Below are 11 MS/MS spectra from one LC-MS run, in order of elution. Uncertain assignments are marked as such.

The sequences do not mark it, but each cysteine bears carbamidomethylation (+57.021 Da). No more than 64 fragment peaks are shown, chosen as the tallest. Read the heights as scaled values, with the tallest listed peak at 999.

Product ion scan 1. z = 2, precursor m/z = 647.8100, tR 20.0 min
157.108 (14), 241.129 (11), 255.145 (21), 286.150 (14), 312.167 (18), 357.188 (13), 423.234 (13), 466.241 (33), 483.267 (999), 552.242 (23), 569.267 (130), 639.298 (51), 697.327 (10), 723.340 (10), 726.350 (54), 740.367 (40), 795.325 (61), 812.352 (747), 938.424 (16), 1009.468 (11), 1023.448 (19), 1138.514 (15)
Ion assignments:
483.267  y5
726.350  y7 +QD
938.424  y9 +PD
1009.468  y10 +A
1138.514  y11 +E
286.150  b2 +RE
357.188  b3 +A
569.267  b5 +PD
697.327  b6 +Q
812.352  b7 +D
1023.448  b10 +PGG
157.108  y1-18
255.145  y2-17
312.167  y3-17
466.241  y5-17
552.242  b5-17
795.325  b7-17
639.298  p-17^2
Top hit: REAPDQDPGGPR
Match confidence: 99%
Alternatives: none in contention

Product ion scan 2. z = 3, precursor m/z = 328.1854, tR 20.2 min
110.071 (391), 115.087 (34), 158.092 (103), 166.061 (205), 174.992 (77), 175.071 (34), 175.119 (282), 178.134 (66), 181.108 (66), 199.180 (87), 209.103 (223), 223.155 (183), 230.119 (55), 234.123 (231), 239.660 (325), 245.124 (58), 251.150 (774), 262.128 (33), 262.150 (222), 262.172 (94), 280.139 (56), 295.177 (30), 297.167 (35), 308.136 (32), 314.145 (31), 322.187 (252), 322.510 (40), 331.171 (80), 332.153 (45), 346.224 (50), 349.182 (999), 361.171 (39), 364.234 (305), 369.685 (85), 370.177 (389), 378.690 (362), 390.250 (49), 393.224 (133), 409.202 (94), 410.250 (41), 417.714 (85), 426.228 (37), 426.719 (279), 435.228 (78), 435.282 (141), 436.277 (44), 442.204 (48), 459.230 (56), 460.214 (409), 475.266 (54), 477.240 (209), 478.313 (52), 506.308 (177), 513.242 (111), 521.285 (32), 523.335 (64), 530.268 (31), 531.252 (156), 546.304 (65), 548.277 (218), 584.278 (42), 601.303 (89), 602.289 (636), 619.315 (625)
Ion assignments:
175.119  y1 +R
262.150  y2 +S
349.182  y3 +S
477.240  y4 +Q
548.277  y5 +A
619.315  y6 +A
378.690  y7^2 +H
435.228  y8^2 +L
364.234  b3 +LLH
506.308  b5 +AA
158.092  y1-17
245.124  y2-17
331.171  y3-18
332.153  y3-17
459.230  y4-18
460.214  y4-17
230.119  y4-18^2
530.268  y5-18
531.252  y5-17
601.303  y6-18
602.289  y6-17
369.685  y7-18^2
370.177  y7-17^2
426.228  y8-18^2
426.719  y8-17^2
346.224  b3-18
199.180  a2
478.313  a5
322.510  p-17^3
175.071  internal SS
181.108  internal HA-28
209.103  internal HA
223.155  internal LH-28
251.150  internal LH
280.139  internal HAA
322.187  internal LHA
393.224  internal LHAA
110.071  immonium H
Top hit: LLHAAQSSR
Match confidence: 99%
Alternatives: none in contention

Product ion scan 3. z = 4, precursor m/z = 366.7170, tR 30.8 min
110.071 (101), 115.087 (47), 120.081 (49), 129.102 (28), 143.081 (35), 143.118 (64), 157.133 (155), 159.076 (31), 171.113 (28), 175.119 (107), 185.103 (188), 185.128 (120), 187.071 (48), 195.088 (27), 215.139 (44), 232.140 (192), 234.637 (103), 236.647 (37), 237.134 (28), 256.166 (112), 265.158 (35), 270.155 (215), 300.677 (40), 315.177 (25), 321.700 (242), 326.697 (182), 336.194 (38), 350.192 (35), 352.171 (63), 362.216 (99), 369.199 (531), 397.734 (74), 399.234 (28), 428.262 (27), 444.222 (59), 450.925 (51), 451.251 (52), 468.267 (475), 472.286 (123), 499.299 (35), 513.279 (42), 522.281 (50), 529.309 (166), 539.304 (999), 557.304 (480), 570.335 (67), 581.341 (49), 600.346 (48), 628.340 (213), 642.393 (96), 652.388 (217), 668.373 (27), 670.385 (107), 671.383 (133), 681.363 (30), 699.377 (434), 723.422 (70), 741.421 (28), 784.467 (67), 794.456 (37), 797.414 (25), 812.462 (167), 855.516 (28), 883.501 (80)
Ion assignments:
175.119  y1 +R
232.140  y2 +G
369.199  y3 +H
185.103  y3^2
468.267  y4 +V
234.637  y4^2
539.304  y5 +A
270.155  y5^2
652.388  y6 +I
326.697  y6^2
723.422  y7 +A
362.216  y7^2
794.456  y8 +A
397.734  y8^2
450.925  y13^3
399.234  b3 +IER
557.304  b5 +TG
670.385  b6 +I
741.421  b7 +A
812.462  b8 +A
352.171  y3-17
522.281  y5-17
215.139  a2
529.309  a5
642.393  a6
784.467  a8
115.087  internal AA-28
143.081  internal AA
143.118  internal GI-28
157.133  internal IA-28
159.076  internal TG
171.113  internal GI
185.128  internal IA
195.088  internal HG
237.134  internal VH
256.166  internal IAA
315.177  internal RTG
428.262  internal RTGI
444.222  internal ERTG
110.071  immonium H
Top hit: IERTGIAAIAVHGR
Match confidence: 99%
Alternatives: none in contention

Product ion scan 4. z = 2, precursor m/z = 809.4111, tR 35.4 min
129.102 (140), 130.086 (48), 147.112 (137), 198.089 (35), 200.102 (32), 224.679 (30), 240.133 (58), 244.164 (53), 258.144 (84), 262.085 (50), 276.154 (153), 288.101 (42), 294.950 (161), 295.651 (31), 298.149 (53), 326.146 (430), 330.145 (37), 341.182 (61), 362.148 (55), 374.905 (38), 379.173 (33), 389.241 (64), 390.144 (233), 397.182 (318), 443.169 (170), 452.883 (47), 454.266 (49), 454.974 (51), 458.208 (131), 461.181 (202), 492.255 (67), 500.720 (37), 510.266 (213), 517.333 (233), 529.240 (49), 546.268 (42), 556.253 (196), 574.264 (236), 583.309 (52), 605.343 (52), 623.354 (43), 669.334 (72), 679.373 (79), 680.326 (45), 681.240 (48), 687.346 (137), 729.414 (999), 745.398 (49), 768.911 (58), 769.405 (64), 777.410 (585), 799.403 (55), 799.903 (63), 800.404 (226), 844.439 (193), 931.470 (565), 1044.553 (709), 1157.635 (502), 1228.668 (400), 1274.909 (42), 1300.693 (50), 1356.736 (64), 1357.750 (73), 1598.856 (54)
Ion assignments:
147.112  y1 +K
276.154  y2 +E
389.241  y3 +I
517.333  y4 +K
729.414  y6 +PD
844.439  y7 +D
931.470  y8 +S
1044.553  y9 +L
1157.635  y10 +L
1228.668  y11 +A
1356.736  y13 +GA
262.085  b3 +GGM[Oxidation]
390.144  b5 +GA
461.181  b6 +A
574.264  b7 +L
687.346  b8 +L
129.102  y1-18
130.086  y1-17
258.144  y2-18
198.089  b3-64
326.146  b5-64
397.182  b6-64
443.169  b6-18
510.266  b7-64
556.253  b7-18
623.354  b8-64
669.334  b8-18
362.148  a5
546.268  a7
777.410  p-64^2
800.404  p-18^2
200.102  internal GAA
341.182  internal PDK
454.266  internal PDKI
583.309  internal PDKIE
1357.750  y13 isotope
Top hit: GGM[Oxidation]GAALLSDPDKIEK
Match confidence: 99%
Alternatives: none in contention

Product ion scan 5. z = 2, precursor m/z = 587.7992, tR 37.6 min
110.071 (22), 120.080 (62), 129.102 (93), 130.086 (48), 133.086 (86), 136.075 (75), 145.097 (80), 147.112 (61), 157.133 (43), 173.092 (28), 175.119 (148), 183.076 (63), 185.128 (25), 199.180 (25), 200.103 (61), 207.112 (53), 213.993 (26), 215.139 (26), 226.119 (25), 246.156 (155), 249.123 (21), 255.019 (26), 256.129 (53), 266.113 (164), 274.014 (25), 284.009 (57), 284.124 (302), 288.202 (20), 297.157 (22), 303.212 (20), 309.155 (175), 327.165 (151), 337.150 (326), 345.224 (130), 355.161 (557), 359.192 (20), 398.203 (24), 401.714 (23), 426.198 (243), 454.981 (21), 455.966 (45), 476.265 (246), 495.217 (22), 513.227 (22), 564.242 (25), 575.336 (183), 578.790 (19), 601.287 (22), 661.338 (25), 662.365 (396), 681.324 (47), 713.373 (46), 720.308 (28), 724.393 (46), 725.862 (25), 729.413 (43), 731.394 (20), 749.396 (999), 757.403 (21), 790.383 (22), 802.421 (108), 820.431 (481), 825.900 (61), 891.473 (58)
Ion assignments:
175.119  y1 +R
246.156  y2 +A
345.224  y3 +V
476.265  y4 +M
575.336  y5 +V
662.365  y6 +S
749.396  y7 +S
820.431  y8 +A
891.473  y9 +A
183.076  b2 +[Gln->pyro-Glu]-QA
284.124  b3 +T
355.161  b4 +A
426.198  b5 +A
513.227  b6 +S
802.421  y8-18
401.714  y8-18^2
266.113  b3-18
337.150  b4-18
495.217  b6-18
681.324  b8-18
256.129  a3
327.165  a4
398.203  a5
578.790  p-18^2
145.097  internal AT-28
173.092  internal AT
Top hit: [Gln->pyro-Glu]-QATAASSVMVAR
Match confidence: 99%
Alternatives: none in contention

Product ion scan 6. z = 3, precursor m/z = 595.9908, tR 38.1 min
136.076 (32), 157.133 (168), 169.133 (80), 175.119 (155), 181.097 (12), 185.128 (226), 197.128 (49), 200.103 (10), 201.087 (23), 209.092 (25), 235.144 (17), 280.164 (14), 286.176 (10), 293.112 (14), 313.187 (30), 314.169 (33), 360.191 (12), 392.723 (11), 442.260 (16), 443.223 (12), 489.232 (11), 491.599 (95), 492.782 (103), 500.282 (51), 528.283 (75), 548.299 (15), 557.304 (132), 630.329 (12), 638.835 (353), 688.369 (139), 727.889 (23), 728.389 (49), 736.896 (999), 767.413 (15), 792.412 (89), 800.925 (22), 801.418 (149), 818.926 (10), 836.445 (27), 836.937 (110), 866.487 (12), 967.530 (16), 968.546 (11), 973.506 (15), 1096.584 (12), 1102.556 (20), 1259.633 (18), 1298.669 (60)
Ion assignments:
175.119  y1 +R
500.282  y4 +PLD
392.723  y6^2 +QR
442.260  y7^2 +V
492.782  y8^2 +T
557.304  y9^2 +E
638.835  y10^2 +Y
688.369  y11^2 +V
736.896  y12^2 +P
491.599  y12^3
801.418  y13^2 +Q[Deamidated]
836.937  y14^2 +A
185.128  b2 +LA
314.169  b3 +Q[Deamidated]
767.413  y6-17
866.487  y7-17
967.530  y8-17
548.299  y9-18^2
1259.633  y10-17
727.889  y12-18^2
728.389  y12-17^2
792.412  y13-18^2
157.133  a2
286.176  a3
169.133  internal PV-28
197.128  internal PV
201.087  internal AQ[Deamidated]
293.112  internal YE
360.191  internal PVY
489.232  internal Q[Deamidated]PVY
136.076  immonium Y
Top hit: LAQ[Deamidated]PVYETVQRPLDR
Match confidence: 80%
Alternatives: LAQPVYETVQRPLDR selected as M+1 (20%)

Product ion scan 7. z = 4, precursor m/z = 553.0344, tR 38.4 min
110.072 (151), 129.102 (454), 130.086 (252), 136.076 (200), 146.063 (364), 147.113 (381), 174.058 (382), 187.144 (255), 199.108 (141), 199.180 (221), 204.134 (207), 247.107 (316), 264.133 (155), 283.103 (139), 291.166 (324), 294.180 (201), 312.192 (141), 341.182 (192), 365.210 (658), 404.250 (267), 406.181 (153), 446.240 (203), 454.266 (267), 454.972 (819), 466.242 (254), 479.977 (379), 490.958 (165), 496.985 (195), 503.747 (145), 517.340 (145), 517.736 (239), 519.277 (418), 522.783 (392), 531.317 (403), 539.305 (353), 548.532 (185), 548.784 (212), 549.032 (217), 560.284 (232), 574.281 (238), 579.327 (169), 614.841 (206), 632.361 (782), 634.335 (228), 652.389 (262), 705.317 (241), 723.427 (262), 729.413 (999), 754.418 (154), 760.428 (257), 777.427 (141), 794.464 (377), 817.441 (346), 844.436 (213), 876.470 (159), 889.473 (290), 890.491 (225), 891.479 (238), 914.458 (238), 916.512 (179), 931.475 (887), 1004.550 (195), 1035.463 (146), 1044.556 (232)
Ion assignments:
147.113  y1 +K
517.340  y4 +KIE
632.361  y5 +D
729.413  y6 +P
365.210  y6^2
844.436  y7 +D
931.475  y8 +S
466.242  y8^2
1044.556  y9 +L
522.783  y9^2
579.327  y10^2 +L
614.841  y11^2 +A
129.102  y1-18
130.086  y1-17
705.317  b7-17
1035.463  b11-17
517.736  b11-18^2
574.281  b12-18^2
264.133  a2
548.532  p-18^4
548.784  p-17^4
341.182  internal PDK
454.266  internal PDKI
136.076  immonium Y
549.032  p-17^4 isotope
Top hit: QYSTKGGMGAALLSDPDKIEK
Match confidence: 90%
Alternatives: none in contention

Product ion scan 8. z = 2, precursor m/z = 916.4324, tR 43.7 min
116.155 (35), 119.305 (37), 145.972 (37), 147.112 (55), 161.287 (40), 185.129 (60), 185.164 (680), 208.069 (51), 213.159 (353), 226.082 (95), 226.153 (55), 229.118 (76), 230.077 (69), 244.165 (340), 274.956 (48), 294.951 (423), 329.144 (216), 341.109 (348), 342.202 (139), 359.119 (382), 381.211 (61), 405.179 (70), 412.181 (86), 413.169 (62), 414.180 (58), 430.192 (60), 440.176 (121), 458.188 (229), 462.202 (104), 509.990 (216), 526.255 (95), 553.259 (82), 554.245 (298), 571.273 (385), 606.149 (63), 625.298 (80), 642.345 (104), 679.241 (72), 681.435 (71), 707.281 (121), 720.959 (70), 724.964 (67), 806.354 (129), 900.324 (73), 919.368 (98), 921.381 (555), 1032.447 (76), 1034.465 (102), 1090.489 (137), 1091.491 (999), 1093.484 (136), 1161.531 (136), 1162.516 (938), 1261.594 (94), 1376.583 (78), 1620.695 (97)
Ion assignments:
147.112  y1 +K
244.165  y2 +P
707.281  y6
806.354  y7 +V
921.381  y8 +D
1034.465  y9 +I
1091.491  y10 +G
1162.516  y11 +A
1261.594  y12 +V
213.159  b2 +LV
342.202  b3 +E
571.273  b5 +ND
226.153  y2-18
553.259  b5-18
554.245  b5-17
185.164  a2
229.118  internal VE
230.077  internal ND
329.144  internal NDV
341.109  internal END-18
359.119  internal END
458.188  internal VEND
Top hit: LVENDVAGIDVN[Deamidated]MGCPK
Match confidence: 99%
Alternatives: none in contention

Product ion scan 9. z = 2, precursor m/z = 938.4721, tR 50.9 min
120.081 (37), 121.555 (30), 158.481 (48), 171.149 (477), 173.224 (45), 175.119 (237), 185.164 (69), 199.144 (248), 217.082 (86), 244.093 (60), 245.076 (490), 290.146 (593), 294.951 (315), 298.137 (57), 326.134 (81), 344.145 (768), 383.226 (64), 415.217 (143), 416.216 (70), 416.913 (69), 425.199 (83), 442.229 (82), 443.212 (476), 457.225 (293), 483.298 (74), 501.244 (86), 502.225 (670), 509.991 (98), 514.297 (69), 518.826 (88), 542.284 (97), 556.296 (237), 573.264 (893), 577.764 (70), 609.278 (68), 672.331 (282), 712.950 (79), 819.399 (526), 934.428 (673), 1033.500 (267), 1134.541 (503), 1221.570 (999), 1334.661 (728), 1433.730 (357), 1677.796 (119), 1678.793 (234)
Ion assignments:
175.119  y1 +R
290.146  y2 +D
502.225  y4 +PD
573.264  y5 +A
672.331  y6 +V
819.399  y7 +F
934.428  y8 +D
1033.500  y9 +V
1134.541  y10 +T
1221.570  y11 +S
1334.661  y12 +L
1433.730  y13 +V
1677.796  y15 +N[Deamidated]E
199.144  b2 +VV
443.212  b4 +N[Deamidated]E
542.284  b5 +V
425.199  b4-18
171.149  a2
415.217  a4
217.082  internal N[Deamidated]E-28
245.076  internal N[Deamidated]E
326.134  internal VN[Deamidated]E-18
344.145  internal VN[Deamidated]E
120.081  immonium F
1678.793  y15 isotope
Top hit: VVN[Deamidated]EVLSTVDFVAPDDR
Match confidence: 99%
Alternatives: none in contention

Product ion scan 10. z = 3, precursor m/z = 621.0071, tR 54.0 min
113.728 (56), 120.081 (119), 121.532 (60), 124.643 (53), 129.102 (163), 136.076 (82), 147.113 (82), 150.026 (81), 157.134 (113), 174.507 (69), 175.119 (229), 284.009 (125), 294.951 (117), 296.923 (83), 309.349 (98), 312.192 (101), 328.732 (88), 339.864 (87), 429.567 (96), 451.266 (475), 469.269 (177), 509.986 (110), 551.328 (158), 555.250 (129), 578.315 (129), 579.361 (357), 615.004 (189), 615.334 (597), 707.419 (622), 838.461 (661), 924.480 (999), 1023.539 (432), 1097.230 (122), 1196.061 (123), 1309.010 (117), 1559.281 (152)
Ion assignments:
175.119  y1 +R
451.266  y3 +YI
579.361  y4 +K
707.419  y5 +Q
838.461  y6 +M
469.269  y7^2 +V
924.480  b8
1023.539  b9 +V
615.004  p-18^3
615.334  p-17^3
136.076  immonium Y
Top hit: EGLRPLEEVMQKYIR
Match confidence: 90%
Alternatives: none in contention

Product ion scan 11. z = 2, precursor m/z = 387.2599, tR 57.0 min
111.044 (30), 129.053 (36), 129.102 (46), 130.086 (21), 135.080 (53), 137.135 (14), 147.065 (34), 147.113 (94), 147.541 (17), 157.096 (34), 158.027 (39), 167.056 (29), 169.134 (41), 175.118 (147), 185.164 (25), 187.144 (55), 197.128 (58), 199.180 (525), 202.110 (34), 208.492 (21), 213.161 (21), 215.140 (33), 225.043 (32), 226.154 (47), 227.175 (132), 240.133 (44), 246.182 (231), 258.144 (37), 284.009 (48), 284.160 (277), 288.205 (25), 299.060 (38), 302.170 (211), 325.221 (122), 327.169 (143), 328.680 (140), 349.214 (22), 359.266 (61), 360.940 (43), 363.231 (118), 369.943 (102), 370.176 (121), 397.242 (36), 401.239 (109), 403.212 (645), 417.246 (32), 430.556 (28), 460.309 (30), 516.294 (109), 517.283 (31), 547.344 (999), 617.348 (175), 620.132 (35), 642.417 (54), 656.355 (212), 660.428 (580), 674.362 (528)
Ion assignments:
147.113  y1 +K
246.182  y2 +V
359.266  y3 +L
460.309  y4 +T
547.344  y5 +S
660.428  y6 +L
227.175  b2 +IL
129.102  y1-18
130.086  y1-17
642.417  y6-18
397.242  b4-18
199.180  a2
284.160  internal LST-18
302.170  internal LST
401.239  internal STLV
Top hit: ILSTLVK
Match confidence: 75%
Alternatives: IISTIVK (25%)

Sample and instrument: Taxon: Homo sapiens. Enzyme: trypsin. Which fragmentation method? HCD.